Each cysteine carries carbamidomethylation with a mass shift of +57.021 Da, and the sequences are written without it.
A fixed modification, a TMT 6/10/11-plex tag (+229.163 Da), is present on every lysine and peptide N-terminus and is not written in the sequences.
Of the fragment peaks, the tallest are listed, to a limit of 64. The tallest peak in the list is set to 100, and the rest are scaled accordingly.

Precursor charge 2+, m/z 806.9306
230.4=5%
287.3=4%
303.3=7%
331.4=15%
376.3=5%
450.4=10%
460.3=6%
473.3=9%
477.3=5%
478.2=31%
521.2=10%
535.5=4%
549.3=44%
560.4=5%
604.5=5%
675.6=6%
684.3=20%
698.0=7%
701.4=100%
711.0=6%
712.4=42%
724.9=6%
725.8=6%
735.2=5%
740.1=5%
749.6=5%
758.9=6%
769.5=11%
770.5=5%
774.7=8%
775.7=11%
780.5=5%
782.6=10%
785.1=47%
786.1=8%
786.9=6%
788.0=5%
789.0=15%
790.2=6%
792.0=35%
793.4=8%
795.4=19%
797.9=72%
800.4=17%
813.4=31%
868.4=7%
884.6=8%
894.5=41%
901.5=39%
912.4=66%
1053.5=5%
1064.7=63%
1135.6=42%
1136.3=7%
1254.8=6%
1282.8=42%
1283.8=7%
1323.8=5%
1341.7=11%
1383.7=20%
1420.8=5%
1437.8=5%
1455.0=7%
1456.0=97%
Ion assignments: 303.3: a1+; 331.4: b1+; 450.4: a2+; 460.3: b2-H2O+; 478.2: b2+; 521.2: a3+; 549.3: b3+; 604.5: y6+; 684.3: a4+ or y7-NH3+; 701.4: y7+; 712.4: b4+; 795.4: b5-H2O+; 797.9: prec-H2O++; 800.4: y8+; 813.4: b5+; 884.6: a6+ or y9-NH3+; 894.5: b6-H2O+; 901.5: y9+; 912.4: b6+; 1064.7: y10+; 1135.6: y11+; 1254.8: b10+; 1282.8: y12+; 1283.8: y12+ 13C; 1323.8: b11-H2O+; 1341.7: b11+; 1420.8: b12-H2O+
Rank 1: TFAYTVPTGSSPR
P(correct): 99%
Mods: only the fixed ones; Share of listed intensity explained: 65%; Backbone bonds with an ion: 9 of 12; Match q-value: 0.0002; Protein match: Uncharacterized protein (PAPYR_4075, A0ABQ8UR23); Residues whose order the peaks leave open: T8-S10, P12-R13

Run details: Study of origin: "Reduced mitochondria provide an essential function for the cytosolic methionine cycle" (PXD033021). The sample comes from Paratrimastix pyriformis. The proteins had been digested by trypsin. The instrument was Orbitrap Fusion, and the fragmentation method was CID. Low-resolution MS/MS; allow 0.5 m/z on fragment masses.